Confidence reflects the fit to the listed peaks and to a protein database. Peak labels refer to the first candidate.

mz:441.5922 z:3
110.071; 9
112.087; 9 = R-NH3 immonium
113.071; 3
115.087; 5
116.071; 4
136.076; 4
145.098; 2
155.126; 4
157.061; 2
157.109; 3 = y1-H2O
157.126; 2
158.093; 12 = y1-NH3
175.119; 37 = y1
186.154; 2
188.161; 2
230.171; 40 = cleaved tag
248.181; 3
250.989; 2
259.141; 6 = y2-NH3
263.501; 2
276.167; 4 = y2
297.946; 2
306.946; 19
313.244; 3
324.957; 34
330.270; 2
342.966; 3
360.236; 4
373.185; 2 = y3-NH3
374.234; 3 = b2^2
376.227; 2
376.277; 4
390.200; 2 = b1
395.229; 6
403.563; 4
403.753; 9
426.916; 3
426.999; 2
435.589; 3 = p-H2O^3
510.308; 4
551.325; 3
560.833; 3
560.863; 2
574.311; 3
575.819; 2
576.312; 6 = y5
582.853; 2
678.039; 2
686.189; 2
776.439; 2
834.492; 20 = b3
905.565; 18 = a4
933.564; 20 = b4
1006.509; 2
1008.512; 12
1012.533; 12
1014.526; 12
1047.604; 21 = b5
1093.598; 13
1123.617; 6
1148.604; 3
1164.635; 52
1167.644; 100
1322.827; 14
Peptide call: [+229.1629]-C[+57.0215]K[+229.1629]SVNTR
Confidence: very high, 99%
Calculated mass: 1321.7542 Da
Precursor mass error: +0.4 ppm
Protein match: Rho-associated protein kinase 2 (ROCK2, O75116)
Location: 470-476
Organism: Homo sapiens

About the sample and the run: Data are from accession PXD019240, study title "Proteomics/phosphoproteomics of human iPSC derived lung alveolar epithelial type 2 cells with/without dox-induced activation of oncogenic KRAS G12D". The sample analysed here came from Homo sapiens. Human iPSC-derived alveolar epithelial type 2 cells (iAEC2s) engineered with a doxycycline-inducible oncogenic KRAS G12D cassette were used to model the earliest events of lung adenocarcinoma initiation. Dox-exposed and vehicle-exposed cells were compared by TMT-labelled deep proteomics and phosphoproteomics; all eight samples were pooled in one TMT set, so every run holds both conditions. Sample conditions: strain: iPSC line with NKX2-1 GFP and SFTPC tdTomato reporters; material: iPSC-derived alveolar epithelial type 2 cells; genotype: doxycycline-inducible KRAS G12D in AAVS1; extract: whole proteome; tmt mix: doxycycline vs vehicle. The peptides come from proteins digested with trypsin. The experiment used Q Exactive HF-X as its mass spectrometer. Fragment m/z values are singly charged equivalents where a charge could be assigned, and as recorded otherwise.